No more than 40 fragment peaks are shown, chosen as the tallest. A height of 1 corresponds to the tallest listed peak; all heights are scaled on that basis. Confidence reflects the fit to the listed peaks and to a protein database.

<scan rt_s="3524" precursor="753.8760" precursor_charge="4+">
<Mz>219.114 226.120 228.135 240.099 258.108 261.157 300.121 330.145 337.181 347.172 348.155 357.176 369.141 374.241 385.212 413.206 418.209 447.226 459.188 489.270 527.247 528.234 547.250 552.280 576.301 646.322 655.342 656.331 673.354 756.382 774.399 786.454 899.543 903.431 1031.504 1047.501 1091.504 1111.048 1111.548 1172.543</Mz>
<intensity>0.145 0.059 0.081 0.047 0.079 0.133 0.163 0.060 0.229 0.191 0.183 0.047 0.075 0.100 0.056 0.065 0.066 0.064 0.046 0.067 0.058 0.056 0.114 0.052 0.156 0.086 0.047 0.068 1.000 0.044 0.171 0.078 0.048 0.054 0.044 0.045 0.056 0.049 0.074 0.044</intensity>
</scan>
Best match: AQFAEVQEQLNQVHSLVDSN[+0.9840]TPSDLNK [about even] or AQFAEVQEQLNQVHSLVDSNTPSDLNK with an M+1 precursor [less likely] or AQFAEVQEQLN[+0.9840]QVHSLVDSNTPSDLNK [less likely]
Marked peaks for the first candidate:
y2: 261.157
y3: 374.241
y4: 489.270
y5: 576.301
y6: 673.354
y6(2+): 337.181
y7: 774.399
b3: 347.172
b4: 418.209
b5: 547.250
b6: 646.322
b8: 903.431
y6-H2O: 655.342
y6-NH3: 656.331
y11-H2O: 1172.543
b3-NH3: 330.145
internal-FA: 219.114
internal-VQ: 228.135
internal-QE-H2O: 240.099
internal-QE: 258.108
internal-PSD: 300.121
internal-FAE: 348.155
internal-EVQ: 357.176
internal-PSDL: 413.206
internal-FAEV: 447.226
internal-PSDLN: 527.247

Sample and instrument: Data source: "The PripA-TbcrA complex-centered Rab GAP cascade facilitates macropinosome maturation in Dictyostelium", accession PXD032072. The sample under study is from Dictyostelium discoideum. The enzyme used for digestion was trypsin. Acquisition details: instrument Q Exactive, fragmentation HCD.